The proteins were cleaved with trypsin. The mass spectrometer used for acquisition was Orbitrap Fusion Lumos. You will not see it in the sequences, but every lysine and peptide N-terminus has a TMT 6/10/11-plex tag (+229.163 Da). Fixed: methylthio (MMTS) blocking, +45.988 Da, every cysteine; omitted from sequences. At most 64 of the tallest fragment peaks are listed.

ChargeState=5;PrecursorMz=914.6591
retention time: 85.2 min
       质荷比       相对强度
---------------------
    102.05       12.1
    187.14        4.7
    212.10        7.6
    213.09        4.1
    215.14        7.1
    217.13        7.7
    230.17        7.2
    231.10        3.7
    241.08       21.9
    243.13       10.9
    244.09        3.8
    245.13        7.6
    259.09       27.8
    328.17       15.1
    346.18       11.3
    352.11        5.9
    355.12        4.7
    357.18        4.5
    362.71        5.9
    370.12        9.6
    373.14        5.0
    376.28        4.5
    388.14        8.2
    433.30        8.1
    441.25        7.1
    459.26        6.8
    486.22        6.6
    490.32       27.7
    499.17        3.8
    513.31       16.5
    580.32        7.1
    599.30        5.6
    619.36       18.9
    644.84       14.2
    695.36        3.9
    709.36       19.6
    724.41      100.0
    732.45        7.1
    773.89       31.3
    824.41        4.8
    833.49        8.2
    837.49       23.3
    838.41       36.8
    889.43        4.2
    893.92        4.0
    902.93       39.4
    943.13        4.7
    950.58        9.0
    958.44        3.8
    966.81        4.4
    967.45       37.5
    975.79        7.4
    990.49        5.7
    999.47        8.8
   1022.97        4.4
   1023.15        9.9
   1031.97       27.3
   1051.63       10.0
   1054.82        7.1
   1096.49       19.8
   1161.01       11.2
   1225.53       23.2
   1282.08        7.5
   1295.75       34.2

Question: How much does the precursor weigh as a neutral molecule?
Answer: That works out to 4568.259 Da: (m/z − 1.00728) × 5.

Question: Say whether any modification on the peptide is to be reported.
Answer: No, none to report.

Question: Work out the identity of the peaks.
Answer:
mz,ion
102.05,immonium E
187.14,internal-TI-CO
212.10,internal-PN
215.14,internal-TI
217.13,internal-PF-CO
230.17,whole tag
231.10,internal-EE-CO
241.08,internal-EE-H2O
243.13,internal-EI
244.09,internal-EN
245.13,internal-PF
259.09,internal-EE
328.17,internal-PFT-H2O
346.18,internal-PFT
355.12,internal-EEN-H2O
357.18,internal-ENL
362.71,y7++
370.12,internal-EEE-H2O
373.14,internal-EEN
388.14,internal-EEE
459.26,internal-LPFT
486.22,internal-LEEN
513.31,y5+
580.32,b6++
644.84,b7++
709.36,b8++
724.41,y7+
773.89,b9++
837.49,y8+
838.41,b10++
893.92,b11-H2O++
902.93,b11++
950.58,y9+
958.44,b12-H2O++
967.45,b12++
1022.97,b13-H2O++
1031.97,b13++
1051.63,y10+
1096.49,b14++
1161.01,b15++
1225.53,b16++
1282.08,b17++
1295.75,y12+

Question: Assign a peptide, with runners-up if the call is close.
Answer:
#1 KQGEEEEEEEEEEEEEILEENLLPFTIIPNPLAGR - 0.99